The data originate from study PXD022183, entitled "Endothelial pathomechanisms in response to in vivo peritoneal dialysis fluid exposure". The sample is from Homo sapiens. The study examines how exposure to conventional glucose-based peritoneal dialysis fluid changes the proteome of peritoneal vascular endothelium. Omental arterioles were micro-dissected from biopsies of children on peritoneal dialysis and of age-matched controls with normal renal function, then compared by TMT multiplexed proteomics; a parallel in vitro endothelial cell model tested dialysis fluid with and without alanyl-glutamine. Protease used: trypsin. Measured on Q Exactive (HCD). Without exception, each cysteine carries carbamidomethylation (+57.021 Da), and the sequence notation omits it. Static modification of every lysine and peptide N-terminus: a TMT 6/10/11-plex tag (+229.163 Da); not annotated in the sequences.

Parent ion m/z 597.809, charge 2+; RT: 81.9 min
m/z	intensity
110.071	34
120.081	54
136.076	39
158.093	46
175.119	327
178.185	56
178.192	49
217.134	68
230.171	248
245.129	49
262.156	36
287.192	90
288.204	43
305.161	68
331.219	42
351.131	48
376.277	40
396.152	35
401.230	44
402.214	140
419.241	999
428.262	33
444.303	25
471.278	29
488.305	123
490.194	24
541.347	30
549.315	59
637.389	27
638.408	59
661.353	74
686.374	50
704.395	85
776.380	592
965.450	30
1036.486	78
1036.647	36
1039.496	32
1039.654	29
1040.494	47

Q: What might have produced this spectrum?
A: GPSW[Trp->Kynurenin]DPFR (strong)

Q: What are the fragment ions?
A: 120.081 is Imm-F, 158.093 is y1-NH3, 175.119 is y1, 217.134 is PF-CO internal, 230.171 is tag ion, 245.129 is PF internal, 287.192 is b1, 305.161 is y2-NH3, 401.230 is y3-H2O, 402.214 is y3-NH3, 419.241 is y3, 471.278 is b3, 490.194 is PSW[Trp->Kynurenin]D internal, 661.353 is b4, 776.380 is b5

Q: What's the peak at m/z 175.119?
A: m/z: 175.119 | Ion: y1 | Description: the last residue (R), charge 1+

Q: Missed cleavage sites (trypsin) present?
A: Missed cleavages: none.

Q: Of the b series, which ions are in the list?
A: b1, b3, b4 and b5.